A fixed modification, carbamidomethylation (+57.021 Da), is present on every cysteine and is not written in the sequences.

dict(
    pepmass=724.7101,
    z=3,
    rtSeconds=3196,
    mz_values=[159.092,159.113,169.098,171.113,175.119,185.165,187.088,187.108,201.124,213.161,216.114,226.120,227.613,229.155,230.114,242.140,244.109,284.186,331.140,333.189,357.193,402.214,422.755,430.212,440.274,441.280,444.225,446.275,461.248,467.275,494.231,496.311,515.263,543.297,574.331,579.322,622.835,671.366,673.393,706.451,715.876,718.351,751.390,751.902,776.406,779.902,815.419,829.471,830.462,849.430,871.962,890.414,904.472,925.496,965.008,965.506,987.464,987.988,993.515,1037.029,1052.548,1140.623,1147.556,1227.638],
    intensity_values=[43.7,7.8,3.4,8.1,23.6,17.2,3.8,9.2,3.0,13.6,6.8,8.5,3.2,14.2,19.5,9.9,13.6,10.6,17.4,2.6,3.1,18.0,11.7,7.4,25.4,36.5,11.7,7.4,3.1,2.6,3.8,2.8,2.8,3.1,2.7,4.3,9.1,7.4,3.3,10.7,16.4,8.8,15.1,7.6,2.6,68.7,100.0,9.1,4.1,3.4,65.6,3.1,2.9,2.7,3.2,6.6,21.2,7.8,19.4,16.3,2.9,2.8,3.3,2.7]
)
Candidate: VSGWLAGAWSPTDRLELSAR
Assignment confidence: 0.99
Mods: none
Precursor mass error: -1.8 ppm
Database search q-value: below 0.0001
Protein: OmpA domain protein (MXAN_6246, Q1CYZ8)
Location: 102-121
Organism: Myxococcus xanthus
Neutral mass: 2171.108 Da
Peaks accounted for:
815.42 y15 2+
779.90 y14 2+
871.96 y16 2+
159.09 Imm-W
175.12 y1
993.52 y18 2+
402.21 a4
331.14 int SGW
715.88 y12 2+
1037.03 y19 2+
751.39 y13 2+
244.11 int GW
422.76 y7 2+
444.23 int SGWL
187.11 b2
622.84 y11 2+
226.12 b3-H2O
159.11 a2
446.28 y4
671.37 y6-NH3
430.21 b4
216.11 int GW-CO
965.51 y17 2+ M+1
579.32 y10 2+
169.10 b2-H2O
965.01 y17 2+
543.30 b5
357.19 int GWL
201.12 int LS
1140.62 y10-NH3
1227.64 y11-NH3
333.19 y3

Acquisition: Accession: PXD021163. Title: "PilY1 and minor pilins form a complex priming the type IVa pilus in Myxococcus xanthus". Sample from Myxococcus xanthus DK 1622. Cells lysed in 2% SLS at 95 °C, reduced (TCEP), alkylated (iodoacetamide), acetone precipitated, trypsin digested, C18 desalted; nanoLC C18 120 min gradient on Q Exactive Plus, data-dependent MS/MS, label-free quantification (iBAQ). Peptides were generated by digestion with trypsin.